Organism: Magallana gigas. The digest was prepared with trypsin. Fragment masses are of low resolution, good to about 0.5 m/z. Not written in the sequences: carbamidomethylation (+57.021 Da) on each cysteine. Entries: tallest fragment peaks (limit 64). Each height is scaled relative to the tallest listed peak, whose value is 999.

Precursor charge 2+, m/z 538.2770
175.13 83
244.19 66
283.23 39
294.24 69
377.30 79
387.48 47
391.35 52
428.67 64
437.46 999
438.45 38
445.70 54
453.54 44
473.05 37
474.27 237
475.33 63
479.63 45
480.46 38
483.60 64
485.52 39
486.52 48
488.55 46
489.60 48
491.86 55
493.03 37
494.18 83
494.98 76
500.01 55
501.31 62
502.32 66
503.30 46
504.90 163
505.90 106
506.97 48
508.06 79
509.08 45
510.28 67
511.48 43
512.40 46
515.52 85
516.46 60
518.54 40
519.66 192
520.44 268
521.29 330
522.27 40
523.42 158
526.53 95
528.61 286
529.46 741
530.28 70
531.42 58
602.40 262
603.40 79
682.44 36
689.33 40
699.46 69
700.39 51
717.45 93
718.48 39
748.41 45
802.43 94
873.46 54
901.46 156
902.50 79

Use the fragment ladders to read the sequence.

Precursor: m/z 538.2770; charge: 2+; neutral mass: 1074.539 Da.

Beginning at water plus a proton (19.018), read the y ions from the C-terminus:
y? 515.52: +496.50 = a stretch that the mass alone does not identify
y? 602.40: +86.88 = S
y? 717.45: +115.05 = D
From the last y ion to the intact peptide (MH+): 358.10 = a stretch that the mass alone does not identify

In the b series, reading runs from the N-terminus and begins at a proton (1.007):
b? 474.27: +473.26 = a stretch that the mass alone does not identify
b? 689.33: +215.06 = a gap that could be K/Q + S, or N + T
b? 802.43: +113.10 = L/I
b? 901.46: +99.03 = V
Mass difference, last b ion to MH+ minus H2O: 156.08 = R

Joining the ladders at b 689.33 and y 515.52: 128.30 = K/Q

What the steps support is {358.10}DS(K/Q)LVR; they leave the rest open. L is written for L/I.

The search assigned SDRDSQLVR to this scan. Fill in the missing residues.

Gap 358.10 -> SDR (358.160)
Total: 1074.542 Da calculated, 1074.539 Da from the precursor.

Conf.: 99%
Explained peaks:
y4+ 515.52
y5+ 602.40
y6+ 717.45
y7++ 437.46
b4+ 474.27
b6+ 689.33
b7+ 802.43
b8+ 901.46
y6-H2O+ 699.46
y1+ or a2+ 175.13
precursor-H2O++ 529.46
b4+ isotope 475.33
y5+ isotope 603.40
y6+ isotope 718.48
b8+ isotope 902.50